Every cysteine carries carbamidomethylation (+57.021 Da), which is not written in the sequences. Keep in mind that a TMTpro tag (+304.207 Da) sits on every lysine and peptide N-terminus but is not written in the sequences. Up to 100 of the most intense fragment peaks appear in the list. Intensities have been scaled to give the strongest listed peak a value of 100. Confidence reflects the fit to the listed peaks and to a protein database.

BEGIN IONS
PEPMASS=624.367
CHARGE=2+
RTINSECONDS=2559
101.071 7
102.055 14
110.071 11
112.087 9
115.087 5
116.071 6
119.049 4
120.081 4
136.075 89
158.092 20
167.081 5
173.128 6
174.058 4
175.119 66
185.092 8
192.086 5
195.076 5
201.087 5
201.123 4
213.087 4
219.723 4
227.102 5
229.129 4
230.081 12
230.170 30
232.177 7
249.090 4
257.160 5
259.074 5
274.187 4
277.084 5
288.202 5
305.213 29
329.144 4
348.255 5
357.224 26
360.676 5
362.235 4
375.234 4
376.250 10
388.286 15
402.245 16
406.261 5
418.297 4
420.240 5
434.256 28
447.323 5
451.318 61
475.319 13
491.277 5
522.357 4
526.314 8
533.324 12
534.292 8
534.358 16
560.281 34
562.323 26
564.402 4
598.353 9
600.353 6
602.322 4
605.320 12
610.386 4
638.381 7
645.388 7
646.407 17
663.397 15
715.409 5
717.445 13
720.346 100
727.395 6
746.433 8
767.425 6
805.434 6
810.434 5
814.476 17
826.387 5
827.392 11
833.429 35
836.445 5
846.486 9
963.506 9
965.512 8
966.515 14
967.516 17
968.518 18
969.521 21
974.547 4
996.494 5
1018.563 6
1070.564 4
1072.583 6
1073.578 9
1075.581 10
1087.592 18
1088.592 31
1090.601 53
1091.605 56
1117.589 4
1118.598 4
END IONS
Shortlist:
1. EVLAEQVR (confidence 99%)
Chemical formula: C48[13C]7H95N13[15N]2O17 | Calculated monoisotopic mass: 1246.7206 Da | Bond coverage: 7 of 7 | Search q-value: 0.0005 | Protein: Glutathione S-transferase U5 (GSTU5, P46421) | Observed mass: 1246.719 Da | Residues whose order the peaks leave open: none
Peak identities: 175.119 [y1], 305.213 [intact tag], 434.256 [b1], 158.092 [y1-NH3], 814.476 [y7], 646.407 [b3], 402.245 [y3], 102.055 [immonium E], 717.445 [b4], 533.324 [b2], 112.087 [immonium R-NH3], 846.486 [b5], 101.071 [immonium Q], 406.261 [a1], 257.160 [y2-NH3], 715.409 [y6], 274.187 [y2], 974.547 [b6], 602.322 [y5]

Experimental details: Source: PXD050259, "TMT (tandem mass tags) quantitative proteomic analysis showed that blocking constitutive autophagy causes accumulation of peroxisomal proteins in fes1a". The sample under study is from Arabidopsis thaliana. Sample conditions: material: seedlings; medium: MS solid medium. Cleaved with trypsin. Acquired on Q Exactive HF with HCD.